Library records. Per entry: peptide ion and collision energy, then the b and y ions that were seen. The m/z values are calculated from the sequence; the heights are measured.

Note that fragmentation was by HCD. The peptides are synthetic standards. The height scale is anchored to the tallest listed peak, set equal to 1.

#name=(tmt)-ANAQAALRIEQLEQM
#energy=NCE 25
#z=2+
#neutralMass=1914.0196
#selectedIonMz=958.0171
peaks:
278.117,0.19 "y2"
301.207,0.22 "b1"
407.159,0.07 "y3"
415.250,0.13 "b2"
486.287,0.10 "b3"
513.306,0.05 "b8++"
520.244,0.07 "y4"
614.346,0.20 "b4"
634.370,0.28 "b10++"
648.302,0.13 "y5"
685.383,0.14 "b5"
698.399,0.19 "b11++"
754.941,0.32 "b12++"
756.420,0.11 "b6"
819.462,1.00 "b13++"
869.504,0.25 "b7"
883.492,0.97 "b14++"
1301.688,0.06 "y11"

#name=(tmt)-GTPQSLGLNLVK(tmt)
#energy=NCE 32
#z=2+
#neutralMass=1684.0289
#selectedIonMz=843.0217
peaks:
287.192,0.18 "b1"
376.276,1.00 "y1"
388.239,0.94 "b2"
475.344,0.36 "y2"
588.428,0.19 "y3"
613.351,0.21 "b4"
649.406,0.18 "y10++"
699.930,0.03 "y11++"
700.383,0.24 "b5"
702.471,0.29 "y4"
813.467,0.30 "b6"
815.555,0.10 "y5"
870.488,0.18 "b7"
872.577,0.49 "y6"
983.572,0.16 "b8"
985.661,0.14 "y7"
1072.693,0.17 "y8"
1097.615,0.18 "b9"
1200.751,0.03 "y9"
1210.699,0.19 "b10"
1297.804,0.50 "y10"
1309.768,0.24 "b11"
1398.852,0.03 "y11"

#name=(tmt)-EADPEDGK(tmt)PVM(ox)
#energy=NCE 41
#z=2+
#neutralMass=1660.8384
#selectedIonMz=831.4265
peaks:
166.053,0.02 "y1"
265.122,0.01 "y2"
359.213,0.20 "b1"
362.174,0.03 "y3"
430.250,0.12 "b2"
545.277,1.00 "b3"
642.330,0.01 "b4"
650.843,0.14 "b8++"
699.369,0.02 "b9++"
748.904,0.02 "b10++"
771.372,0.04 "b5"
776.454,0.02 "y5"
886.399,0.19 "b6"
943.421,0.04 "b7"
1117.576,0.02 "y8"